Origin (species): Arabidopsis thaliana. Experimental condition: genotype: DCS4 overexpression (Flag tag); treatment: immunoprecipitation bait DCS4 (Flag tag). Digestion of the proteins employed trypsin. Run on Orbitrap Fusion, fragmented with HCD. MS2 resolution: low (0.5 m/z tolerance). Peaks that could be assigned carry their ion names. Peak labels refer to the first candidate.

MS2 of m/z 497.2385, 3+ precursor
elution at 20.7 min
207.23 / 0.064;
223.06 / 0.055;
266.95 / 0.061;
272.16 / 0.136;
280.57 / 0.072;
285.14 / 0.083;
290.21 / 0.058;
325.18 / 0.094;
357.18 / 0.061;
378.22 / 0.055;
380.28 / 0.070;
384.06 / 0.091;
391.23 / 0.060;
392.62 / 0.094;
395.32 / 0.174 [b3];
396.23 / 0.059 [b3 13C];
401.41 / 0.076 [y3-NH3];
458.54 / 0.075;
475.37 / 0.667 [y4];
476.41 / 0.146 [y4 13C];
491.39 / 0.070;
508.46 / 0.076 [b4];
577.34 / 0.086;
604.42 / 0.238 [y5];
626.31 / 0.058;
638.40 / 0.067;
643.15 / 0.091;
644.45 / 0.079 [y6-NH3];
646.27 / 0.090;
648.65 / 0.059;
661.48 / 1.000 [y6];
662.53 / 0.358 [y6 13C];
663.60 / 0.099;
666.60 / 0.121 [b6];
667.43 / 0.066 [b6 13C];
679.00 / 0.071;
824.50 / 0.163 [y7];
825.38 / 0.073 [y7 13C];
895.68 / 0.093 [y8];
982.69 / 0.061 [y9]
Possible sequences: {"KEHISAYGEGNER": "99%"}
Modified residues: none
Elemental formula: C62H96N20O23
Mass error: -1.4 ppm
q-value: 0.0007
Termini: one end was not made by the enzyme
Order not fixed by the main ion series: K1-H3, G10-R13